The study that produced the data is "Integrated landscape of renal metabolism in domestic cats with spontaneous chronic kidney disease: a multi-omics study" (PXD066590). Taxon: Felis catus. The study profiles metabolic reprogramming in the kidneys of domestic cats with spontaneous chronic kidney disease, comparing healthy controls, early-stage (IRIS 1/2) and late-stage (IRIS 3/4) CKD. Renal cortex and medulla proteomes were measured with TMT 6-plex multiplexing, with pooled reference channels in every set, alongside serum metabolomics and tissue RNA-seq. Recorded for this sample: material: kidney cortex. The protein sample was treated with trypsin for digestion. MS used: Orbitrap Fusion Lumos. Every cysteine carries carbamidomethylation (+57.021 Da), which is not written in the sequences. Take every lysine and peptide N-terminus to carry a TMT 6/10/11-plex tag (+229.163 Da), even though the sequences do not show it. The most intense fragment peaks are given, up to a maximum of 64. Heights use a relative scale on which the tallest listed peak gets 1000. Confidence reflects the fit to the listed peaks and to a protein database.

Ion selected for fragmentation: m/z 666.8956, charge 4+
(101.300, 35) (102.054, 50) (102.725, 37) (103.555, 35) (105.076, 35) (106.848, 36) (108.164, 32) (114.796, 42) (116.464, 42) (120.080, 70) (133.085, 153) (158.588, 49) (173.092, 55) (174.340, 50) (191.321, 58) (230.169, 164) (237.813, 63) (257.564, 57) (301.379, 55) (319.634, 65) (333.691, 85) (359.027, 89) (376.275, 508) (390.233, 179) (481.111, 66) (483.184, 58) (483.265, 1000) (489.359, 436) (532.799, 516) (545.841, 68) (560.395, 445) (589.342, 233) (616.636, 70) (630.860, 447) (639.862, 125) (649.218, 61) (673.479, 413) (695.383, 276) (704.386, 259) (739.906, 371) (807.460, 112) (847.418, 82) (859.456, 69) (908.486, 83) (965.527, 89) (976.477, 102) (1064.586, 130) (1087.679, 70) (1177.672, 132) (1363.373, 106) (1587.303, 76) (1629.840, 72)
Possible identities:
#1 VHAELADVLTEAVVDSILAIK | 0.99
Mods: only the fixed ones | Calculated monoisotopic mass: 2663.5515 Da | Precursor error: +0.7 ppm | Backbone bonds with an ion: 12 of 20 | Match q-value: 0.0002 | Neutral mass: 2663.553 Da | Stretches of unproven order: V1-E4, A6-D7, V13-I17
Marked peaks: 102.05: E immonium | 230.17: intact tag | 333.69: b4²⁺ | 376.28: y1 | 390.23: b5²⁺ | 483.27: b7²⁺ | 489.36: y2 | 532.80: b8²⁺ | 560.40: y3 | 589.34: b9²⁺ | 630.86: b10-H2O²⁺ | 639.86: b10²⁺ | 673.48: y4 | 695.38: b11-H2O²⁺ | 704.39: b11²⁺ | 739.91: b12²⁺ | 965.53: b7 | 1064.59: b8 | 1177.67: b9